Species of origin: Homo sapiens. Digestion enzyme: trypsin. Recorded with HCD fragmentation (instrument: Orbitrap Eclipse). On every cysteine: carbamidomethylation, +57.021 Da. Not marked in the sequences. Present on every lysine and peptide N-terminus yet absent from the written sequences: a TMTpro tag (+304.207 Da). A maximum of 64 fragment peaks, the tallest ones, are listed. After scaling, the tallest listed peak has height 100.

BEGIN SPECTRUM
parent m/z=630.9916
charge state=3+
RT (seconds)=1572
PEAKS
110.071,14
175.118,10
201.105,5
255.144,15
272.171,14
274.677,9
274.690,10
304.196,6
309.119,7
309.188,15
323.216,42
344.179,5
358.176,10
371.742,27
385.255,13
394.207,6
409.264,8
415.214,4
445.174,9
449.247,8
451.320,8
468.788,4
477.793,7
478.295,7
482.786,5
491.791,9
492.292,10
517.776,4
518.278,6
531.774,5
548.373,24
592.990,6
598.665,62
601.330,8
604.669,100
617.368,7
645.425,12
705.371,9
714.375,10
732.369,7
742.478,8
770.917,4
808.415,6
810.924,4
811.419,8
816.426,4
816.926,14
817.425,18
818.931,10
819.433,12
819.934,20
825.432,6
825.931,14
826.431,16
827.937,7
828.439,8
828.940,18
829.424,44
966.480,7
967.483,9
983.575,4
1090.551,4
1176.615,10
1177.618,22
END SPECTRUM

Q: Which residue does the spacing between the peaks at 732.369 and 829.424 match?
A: A gap of 97.055 fits proline (P), residue mass 97.053.

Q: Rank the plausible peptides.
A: SRS[Phospho]PLHPMSEIPR, probable

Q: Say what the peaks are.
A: y7 = 829.424; b3-H3PO4++ = 309.188; y2-NH3 = 255.144; imm H = 110.071; y2 = 272.171; y3 = 385.255; y10 = 1176.615; y1 = 175.118; b3++ = 358.176; y8 M+1 = 967.483; int. PMSE = 445.174; b2++ = 274.677; y5 = 601.330; b3-H3PO4 = 617.368; y8 = 966.480; y6 = 732.369; b6-H3PO4++ = 482.786; b6++ = 531.774; y7++ = 415.214

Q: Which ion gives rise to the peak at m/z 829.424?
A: The identity of the m/z 829.424 peak is y7: the last 7 residues (PMSEIPR), charge 1+.